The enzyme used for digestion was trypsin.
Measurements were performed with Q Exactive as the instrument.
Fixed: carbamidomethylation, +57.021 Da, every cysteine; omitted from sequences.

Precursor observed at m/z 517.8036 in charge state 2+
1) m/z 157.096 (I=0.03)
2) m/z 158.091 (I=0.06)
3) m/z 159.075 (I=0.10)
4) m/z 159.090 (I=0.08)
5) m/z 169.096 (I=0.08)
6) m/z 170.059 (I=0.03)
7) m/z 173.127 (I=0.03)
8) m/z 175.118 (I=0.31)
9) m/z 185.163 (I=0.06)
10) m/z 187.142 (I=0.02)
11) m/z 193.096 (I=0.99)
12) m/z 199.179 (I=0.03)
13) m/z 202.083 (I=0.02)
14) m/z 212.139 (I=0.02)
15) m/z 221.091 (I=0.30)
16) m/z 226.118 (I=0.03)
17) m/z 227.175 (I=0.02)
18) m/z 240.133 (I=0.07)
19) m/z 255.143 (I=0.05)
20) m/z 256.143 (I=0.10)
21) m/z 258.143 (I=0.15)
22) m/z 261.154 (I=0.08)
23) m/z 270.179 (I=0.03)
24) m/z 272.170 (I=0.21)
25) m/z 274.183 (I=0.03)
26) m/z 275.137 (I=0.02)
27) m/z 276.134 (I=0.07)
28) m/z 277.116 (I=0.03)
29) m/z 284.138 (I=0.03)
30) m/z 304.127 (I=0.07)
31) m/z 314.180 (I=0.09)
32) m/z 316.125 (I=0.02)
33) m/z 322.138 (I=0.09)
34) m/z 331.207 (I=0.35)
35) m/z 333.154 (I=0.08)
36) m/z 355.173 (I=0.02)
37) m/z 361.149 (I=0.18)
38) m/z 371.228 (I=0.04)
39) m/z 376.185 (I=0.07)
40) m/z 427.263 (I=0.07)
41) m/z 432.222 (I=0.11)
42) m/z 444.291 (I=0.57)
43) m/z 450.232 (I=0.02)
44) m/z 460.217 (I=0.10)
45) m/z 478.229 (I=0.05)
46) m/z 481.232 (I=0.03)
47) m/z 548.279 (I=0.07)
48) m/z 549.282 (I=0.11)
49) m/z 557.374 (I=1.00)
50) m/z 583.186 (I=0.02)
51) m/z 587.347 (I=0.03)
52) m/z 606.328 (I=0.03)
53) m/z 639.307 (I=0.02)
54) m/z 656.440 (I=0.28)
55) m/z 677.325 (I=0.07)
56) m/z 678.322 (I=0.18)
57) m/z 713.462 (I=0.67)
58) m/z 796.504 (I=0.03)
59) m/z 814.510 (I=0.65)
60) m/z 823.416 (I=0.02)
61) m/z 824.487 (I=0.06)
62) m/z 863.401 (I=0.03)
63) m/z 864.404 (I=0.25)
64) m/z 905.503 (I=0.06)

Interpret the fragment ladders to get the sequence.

For precursor m/z 517.8036 and charge 2+: neutral mass 1033.593 Da.

y ions: C-terminus first, starting mass water plus a proton (19.018):
y1 175.118: +156.100 = R
y2 274.183: +99.065 = V
y3 331.207: +57.024 = G
y4 444.291: +113.084 = L/I
y5 557.374: +113.083 = L/I
y6 656.440: +99.066 = V
y7 713.462: +57.022 = G
y8 814.510: +101.048 = T
Spacing between the final y ion and MH+: 220.09 = a gap (could be G + Y, in either order)

We read the b series from the N-terminus, starting from a proton (1.007):
b2 221.091: +220.084 = a gap (could be G + Y, in either order)
b3 322.138: +101.047 = T
b? 478.229: +156.091 = a gap (could be R, or G + V, in either order)

Combined: <220.084>TGVLLGVR. These steps give only the mass of each gap. L = Leu or Ile.

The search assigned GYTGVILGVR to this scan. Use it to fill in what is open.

GY weighs 220.085, for the gap of 220.084.
The whole peptide comes to 1033.592 Da, against 1033.593 measured.

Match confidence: secure, 99%
Peak identities: 175.12 -> y1, 274.18 -> y2, 331.21 -> y3, 444.29 -> y4, 557.37 -> y5, 656.44 -> y6, 713.46 -> y7, 814.51 -> y8, 221.09 -> b2, 322.14 -> b3, 478.23 -> b5, 158.09 -> y1-NH3, 314.18 -> y3-NH3, 427.26 -> y4-NH3, 796.50 -> y8-H2O, 304.13 -> b3-H2O, 361.15 -> b4-H2O, 460.22 -> b5-H2O, 193.10 -> a2, 450.23 -> a5, 157.10 -> internal GV, 159.08 -> internal TG, 199.18 -> internal IL-CO, 227.18 -> internal IL, 240.13 -> internal TGV-H2O, 258.14 -> internal TGV, 270.18 -> internal GVI, 371.23 -> internal TGVI